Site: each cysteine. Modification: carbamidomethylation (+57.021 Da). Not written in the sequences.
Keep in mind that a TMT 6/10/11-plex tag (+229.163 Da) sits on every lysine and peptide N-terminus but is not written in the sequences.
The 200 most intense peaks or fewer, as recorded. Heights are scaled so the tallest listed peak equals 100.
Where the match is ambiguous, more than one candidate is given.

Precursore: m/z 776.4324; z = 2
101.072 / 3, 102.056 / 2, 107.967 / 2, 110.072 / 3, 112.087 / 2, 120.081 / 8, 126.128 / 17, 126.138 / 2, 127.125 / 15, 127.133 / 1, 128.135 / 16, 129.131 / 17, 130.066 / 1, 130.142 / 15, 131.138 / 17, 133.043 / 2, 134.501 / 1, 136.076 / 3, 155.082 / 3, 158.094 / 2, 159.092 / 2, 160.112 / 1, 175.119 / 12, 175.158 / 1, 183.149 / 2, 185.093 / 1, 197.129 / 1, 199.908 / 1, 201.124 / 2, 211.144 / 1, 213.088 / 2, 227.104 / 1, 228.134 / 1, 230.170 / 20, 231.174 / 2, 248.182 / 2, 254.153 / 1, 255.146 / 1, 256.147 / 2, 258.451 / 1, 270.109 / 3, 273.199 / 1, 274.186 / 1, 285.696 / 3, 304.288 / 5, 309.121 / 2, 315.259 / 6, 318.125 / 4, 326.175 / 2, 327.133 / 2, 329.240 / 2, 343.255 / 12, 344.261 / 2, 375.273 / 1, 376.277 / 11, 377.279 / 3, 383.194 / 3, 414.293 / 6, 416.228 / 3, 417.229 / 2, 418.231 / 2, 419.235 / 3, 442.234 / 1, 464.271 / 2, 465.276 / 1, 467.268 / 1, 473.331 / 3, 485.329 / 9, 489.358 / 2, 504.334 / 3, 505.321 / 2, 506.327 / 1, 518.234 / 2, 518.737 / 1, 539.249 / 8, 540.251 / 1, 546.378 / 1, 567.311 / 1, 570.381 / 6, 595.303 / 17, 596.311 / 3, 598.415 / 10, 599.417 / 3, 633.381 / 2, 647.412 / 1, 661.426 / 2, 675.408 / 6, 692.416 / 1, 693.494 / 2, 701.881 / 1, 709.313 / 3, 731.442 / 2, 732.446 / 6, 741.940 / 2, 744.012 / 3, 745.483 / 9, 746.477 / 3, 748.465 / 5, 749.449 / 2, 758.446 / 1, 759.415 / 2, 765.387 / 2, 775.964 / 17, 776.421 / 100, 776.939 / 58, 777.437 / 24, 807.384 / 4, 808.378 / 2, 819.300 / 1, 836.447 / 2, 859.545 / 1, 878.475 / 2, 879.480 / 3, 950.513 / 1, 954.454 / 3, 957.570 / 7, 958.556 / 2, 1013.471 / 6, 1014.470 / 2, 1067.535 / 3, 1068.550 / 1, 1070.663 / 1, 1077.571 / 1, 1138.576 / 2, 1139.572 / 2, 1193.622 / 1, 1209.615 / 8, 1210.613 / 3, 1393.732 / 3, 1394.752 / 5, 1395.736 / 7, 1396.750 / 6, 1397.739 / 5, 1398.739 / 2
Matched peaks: cleaved tag 230.170, reporter 129.131, reporter 131.138, y4 595.303, reporter 126.128, reporter 128.135, reporter 127.125, reporter 130.142, b1 343.255, y1 175.119, b4 598.415, b3 485.329, b5 745.483, Imm-F 120.081, y10 1209.615, b7 957.570, b2 414.293, a1 315.259, y6 807.384, y2-NH3 318.125, y10 iso1 1210.613, y7 954.454, y4 iso1 596.311, b4 iso1 599.417, y8 1067.535, y9 1138.576, y9 iso1 1139.572, Imm-R-NH3 112.087, b1 iso1 344.261, Imm-C(cam) 133.043, cleaved tag iso1 231.174, y1-NH3 158.094, reporter 127.133
Likeliest peptide: LAALFPDLFCR
P(correct): 99%
Mass error: +1.3 ppm
Matched intensity: 37%
Bond coverage: 7 of 10
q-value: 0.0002
From protein: Multiple inositol polyphosphate phosphatase 1 (Minpp1, O35217)
Position in protein: 155-165
Order not shown by the fragments: P6-D7, L8-C10

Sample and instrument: Derived from Rattus norvegicus. Conditions of this sample: material: adenohypophysis; multiplexed conditions: negative control and GnRH (gonadorelin) treated. Digested with trypsin. For these measurements the instrument was Q Exactive HF and fragmentation was done by HCD.